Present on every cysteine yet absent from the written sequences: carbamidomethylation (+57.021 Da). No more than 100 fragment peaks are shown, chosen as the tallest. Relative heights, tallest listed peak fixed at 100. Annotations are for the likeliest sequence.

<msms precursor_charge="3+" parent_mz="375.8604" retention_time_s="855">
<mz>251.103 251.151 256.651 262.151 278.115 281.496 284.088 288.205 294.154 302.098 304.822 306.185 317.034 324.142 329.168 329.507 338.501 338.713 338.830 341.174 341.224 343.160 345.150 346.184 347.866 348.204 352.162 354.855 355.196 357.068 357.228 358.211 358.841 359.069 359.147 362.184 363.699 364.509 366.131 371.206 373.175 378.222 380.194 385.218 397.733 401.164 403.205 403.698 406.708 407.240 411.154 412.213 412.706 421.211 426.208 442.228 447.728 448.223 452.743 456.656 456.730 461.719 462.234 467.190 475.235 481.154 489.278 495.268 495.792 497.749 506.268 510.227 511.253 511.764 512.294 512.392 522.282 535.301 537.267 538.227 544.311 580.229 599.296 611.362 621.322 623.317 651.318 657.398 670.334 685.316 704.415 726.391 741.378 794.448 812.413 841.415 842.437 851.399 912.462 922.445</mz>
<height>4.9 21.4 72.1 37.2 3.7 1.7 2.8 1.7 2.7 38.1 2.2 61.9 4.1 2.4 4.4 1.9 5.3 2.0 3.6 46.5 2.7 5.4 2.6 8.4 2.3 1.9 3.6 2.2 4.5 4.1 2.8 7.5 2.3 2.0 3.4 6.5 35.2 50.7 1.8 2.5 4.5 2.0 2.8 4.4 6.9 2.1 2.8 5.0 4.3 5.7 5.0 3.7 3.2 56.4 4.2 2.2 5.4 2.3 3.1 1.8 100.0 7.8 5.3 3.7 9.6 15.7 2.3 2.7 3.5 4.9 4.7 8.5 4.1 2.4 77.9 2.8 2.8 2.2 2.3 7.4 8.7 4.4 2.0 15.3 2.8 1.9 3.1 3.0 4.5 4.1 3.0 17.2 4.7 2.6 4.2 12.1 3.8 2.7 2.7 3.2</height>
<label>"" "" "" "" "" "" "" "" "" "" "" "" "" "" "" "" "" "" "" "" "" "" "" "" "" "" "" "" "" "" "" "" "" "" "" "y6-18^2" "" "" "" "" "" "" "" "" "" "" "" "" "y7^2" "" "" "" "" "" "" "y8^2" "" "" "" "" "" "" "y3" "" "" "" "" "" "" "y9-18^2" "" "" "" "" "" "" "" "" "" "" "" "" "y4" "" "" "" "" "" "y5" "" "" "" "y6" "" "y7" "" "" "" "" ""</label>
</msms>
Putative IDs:
1. LEAAAAHWEK (0.90)
PTMs: none; Calculated mass: 1124.5615 Da; Error: -1.9 ppm; Share of listed intensity explained: 4%; Species: Myxococcus xanthus; Order not fixed by the main ion series: L1-E2, W8-K10
Further peaks fit a co-eluting peptide: HLEKPVHISVNPK, 4+, precursor 375.22. Ions: b2 251.151, y3 358.211, b3 380.194, y5 544.311, y6 657.398, b6 704.415

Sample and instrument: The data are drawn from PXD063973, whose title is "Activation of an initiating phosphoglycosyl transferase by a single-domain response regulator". The sample under study is from Myxococcus xanthus DK 1622. Conditions of this sample: strain: DK1622 background; material: cells. The proteins underwent trypsin digestion. Spectra were acquired by HCD fragmentation; the instrument was Orbitrap Exploris 480.